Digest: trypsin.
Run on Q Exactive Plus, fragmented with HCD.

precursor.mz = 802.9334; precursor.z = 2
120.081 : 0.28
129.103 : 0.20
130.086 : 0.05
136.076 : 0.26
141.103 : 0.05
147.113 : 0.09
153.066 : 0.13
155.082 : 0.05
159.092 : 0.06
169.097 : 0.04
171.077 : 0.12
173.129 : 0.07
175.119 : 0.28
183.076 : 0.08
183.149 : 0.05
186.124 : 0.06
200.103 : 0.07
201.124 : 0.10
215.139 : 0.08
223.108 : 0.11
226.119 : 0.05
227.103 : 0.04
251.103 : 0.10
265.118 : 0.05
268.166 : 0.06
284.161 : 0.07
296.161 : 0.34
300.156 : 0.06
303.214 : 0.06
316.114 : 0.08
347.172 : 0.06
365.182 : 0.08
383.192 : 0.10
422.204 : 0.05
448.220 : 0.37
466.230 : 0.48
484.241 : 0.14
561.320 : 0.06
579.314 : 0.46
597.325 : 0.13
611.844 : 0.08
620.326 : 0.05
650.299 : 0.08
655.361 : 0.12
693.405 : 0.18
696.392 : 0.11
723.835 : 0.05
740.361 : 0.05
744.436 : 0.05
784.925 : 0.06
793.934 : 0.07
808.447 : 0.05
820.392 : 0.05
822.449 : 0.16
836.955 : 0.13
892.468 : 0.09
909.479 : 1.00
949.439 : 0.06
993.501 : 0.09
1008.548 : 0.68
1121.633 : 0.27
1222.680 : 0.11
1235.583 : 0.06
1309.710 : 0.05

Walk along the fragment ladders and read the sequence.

At charge 2+, a precursor m/z of 802.9334 gives a neutral mass of 1603.852 Da.

Beginning at water plus a proton (19.018), read the y ions from the C-terminus:
y1 175.119: +156.101 = R
y2 303.214: +128.095 = K
y(n) 693.405: +390.191 = a stretch of undetermined residues
y(n) 822.449: +129.044 = E
y(n) 909.479: +87.030 = S
y(n) 1008.548: +99.069 = V
y(n) 1121.633: +113.085 = L/I
y(n) 1222.680: +101.047 = T
y(n) 1309.710: +87.030 = S
Going from the last y ion to the whole peptide (MH+): 295.15 = a stretch of undetermined residues

The b series is read from the N-terminus and starts from a proton (1.007):
b(n) 183.076: +182.069 = a stretch of undetermined residues
b(n) 296.161: +113.085 = L/I
b(n) 383.192: +87.031 = S
b(n) 484.241: +101.049 = T
b(n) 597.325: +113.084 = L/I
b(n) 696.392: +99.067 = V

Combined: [182.069 Da]LSTLVSE[390.191 Da]KR. These steps give only the mass of each gap. Any L could be I.

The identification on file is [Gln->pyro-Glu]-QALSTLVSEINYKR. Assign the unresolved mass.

182.069 = [Gln->pyro-Glu]-QA (calculated 182.069)
390.191 = INY (calculated 390.190)
Its calculated mass is 1603.857 Da, and the precursor gives 1603.852.

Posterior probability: 0.99
Fragment annotation:
175.119 y1
303.214 y2
693.405 y5
822.449 y6
909.479 y7
1008.548 y8
1121.633 y9
561.320 y9 2+
1222.680 y10
611.844 y10 2+
1309.710 y11
655.361 y11 2+
183.076 b2
296.161 b3
383.192 b4
484.241 b5
597.325 b6
696.392 b7
365.182 b4-H2O
466.230 b5-H2O
579.314 b6-H2O
155.082 a2
268.166 a3
793.934 prec-H2O 2+
173.129 internal-LS-CO
201.124 internal-LS
215.139 internal-TL
136.076 imm Y